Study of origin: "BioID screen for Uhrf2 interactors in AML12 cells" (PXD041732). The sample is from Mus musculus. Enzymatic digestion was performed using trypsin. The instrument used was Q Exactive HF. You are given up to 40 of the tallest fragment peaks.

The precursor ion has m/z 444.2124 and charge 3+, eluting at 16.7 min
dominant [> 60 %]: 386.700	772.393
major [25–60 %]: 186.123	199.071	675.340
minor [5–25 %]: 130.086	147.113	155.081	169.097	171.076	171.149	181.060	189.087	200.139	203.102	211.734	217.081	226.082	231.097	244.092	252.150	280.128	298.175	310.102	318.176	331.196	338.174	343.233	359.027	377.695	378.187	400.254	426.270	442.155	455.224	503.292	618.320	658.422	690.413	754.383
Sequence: ESENVPGDGKGNK [very strong, 99%]
Monoisotopic mass: 1329.6161 Da
Cleavages seen: 7 of 12
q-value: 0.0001
Protein match: E3 ubiquitin-protein ligase RBBP6 (Rbbp6, P97868)
Residues: 921-933
Observed mass: 1329.615 Da
Fragment annotation: {"y1-NH3": 130.086, "y1": 147.113, "internal PG": 155.081, "internal GK": 186.123, "a2": 189.087, "b2-H2O": 199.071, "b2": 217.081, "internal EN-H2O": 226.082, "internal EN": 244.092, "y5++": 252.150, "y3": 318.176, "y7++": 338.174, "y8-H2O++": 377.695, "y8-NH3++": 378.187, "y8++": 386.700, "b4-H2O": 442.155, "internal PGDGK": 455.224, "y5": 503.292, "y6": 618.320, "y7": 675.340, "y8-H2O": 754.383, "y8": 772.393}